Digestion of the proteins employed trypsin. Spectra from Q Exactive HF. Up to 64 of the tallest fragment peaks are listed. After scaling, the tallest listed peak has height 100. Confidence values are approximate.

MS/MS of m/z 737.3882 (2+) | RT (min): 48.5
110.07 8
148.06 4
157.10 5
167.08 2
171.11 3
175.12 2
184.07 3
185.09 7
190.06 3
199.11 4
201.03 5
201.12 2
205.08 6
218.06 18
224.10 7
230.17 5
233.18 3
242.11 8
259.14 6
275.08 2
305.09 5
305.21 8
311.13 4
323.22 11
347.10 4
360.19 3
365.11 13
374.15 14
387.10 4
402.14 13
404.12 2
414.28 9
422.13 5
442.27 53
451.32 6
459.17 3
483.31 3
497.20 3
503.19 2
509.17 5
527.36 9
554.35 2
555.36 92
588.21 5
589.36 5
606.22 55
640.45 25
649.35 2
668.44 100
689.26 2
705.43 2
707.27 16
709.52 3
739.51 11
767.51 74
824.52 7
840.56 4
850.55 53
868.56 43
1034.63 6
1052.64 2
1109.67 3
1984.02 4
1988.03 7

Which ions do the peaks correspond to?
148.06 -> y1+ | 205.08 -> y2+ | 365.11 -> y3+ | 422.13 -> y4+ | 509.17 -> y5+ | 606.22 -> y6+ | 707.27 -> y7+ | 442.27 -> b1+ | 555.36 -> b2+ | 668.44 -> b3+ | 767.51 -> b4+ | 868.56 -> b5+ | 483.31 -> b6++ | 1052.64 -> b7+ | 1109.67 -> b8+ | 347.10 -> y3-H2O+ | 404.12 -> y4-H2O+ | 588.21 -> y6-H2O+ | 689.26 -> y7-H2O+ | 850.55 -> b5-H2O+ | 1034.63 -> b7-H2O+ | 414.28 -> a1+ | 527.36 -> a2+ | 640.45 -> a3+ | 739.51 -> a4+ | 840.56 -> a5+ | 157.10 -> int PS-CO | 167.08 -> int PS-H2O | 171.11 -> int TP-CO | 185.09 -> int PS | 190.06 -> int GC[+57.0215]-CO | 199.11 -> int TP | 201.12 -> int VT | 218.06 -> int GC[+57.0215] | 224.10 -> int PSG-H2O | 242.11 -> int PSG | 275.08 -> int GC[+57.0215]G | 305.09 -> int SGC[+57.0215] | 402.14 -> int PSGC[+57.0215] | 459.17 -> int PSGC[+57.0215]G | 110.07 -> Imm-H | 305.21 -> cleaved tag

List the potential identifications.
[+304.2071]-HLIVTPSGC[+57.0215]GE
Posterior probability: 0.99

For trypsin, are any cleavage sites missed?
Missed cleavages: none.

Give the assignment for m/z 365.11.
m/z: 365.11 | Ion: y3+ | Description: the last 3 residues (CGE), charge 1+

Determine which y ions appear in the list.
y1, y2, y3, y4, y5, y6 and y7.